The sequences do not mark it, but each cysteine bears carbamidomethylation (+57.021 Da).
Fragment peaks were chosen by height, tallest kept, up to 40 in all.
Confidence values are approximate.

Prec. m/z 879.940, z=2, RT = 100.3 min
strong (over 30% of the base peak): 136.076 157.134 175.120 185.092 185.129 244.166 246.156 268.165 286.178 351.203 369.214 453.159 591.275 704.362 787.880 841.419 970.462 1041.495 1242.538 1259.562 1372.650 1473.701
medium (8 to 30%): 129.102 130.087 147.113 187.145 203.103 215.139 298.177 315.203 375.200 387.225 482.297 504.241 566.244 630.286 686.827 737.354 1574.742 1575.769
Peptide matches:
- ALTTIW[Dioxidation]AEHLSEEAR (confidence 0.90)
Backbone bonds with an ion: 13 of 14
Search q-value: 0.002
Protein: Large ribosomal subunit protein uL3 (rpl-3, P50880)
Protein positions: 101-115
Taxon: Caenorhabditis elegans
Matched peaks:
- a2, 157.134
- y1, 175.120
- int(TT-H2O), 185.092
- b2, 185.129
- int(LT-CO), 187.145
- int(TT), 203.103
- int(LT), 215.139
- y2, 246.156
- b3-H2O, 268.165
- b3, 286.178
- b4-H2O, 369.214
- y3, 375.200
- b4, 387.225
- b5-H2O, 482.297
- y4, 504.241
- y5, 591.275
- y10(2+), 630.286
- y11(2+), 686.827
- y6, 704.362
- y12(2+), 737.354
- y13(2+), 787.880
- y7, 841.419
- y8, 970.462
- y9, 1041.495
- y10-NH3, 1242.538
- y10, 1259.562
- y11, 1372.650
- y12, 1473.701
- y13, 1574.742

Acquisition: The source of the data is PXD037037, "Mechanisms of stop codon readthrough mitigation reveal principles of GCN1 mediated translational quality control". Species in the dataset: Caenorhabditis elegans and Homo sapiens. The protease here was trypsin. The mass spectrometer used was Q Exactive HF, with HCD as the fragmentation method.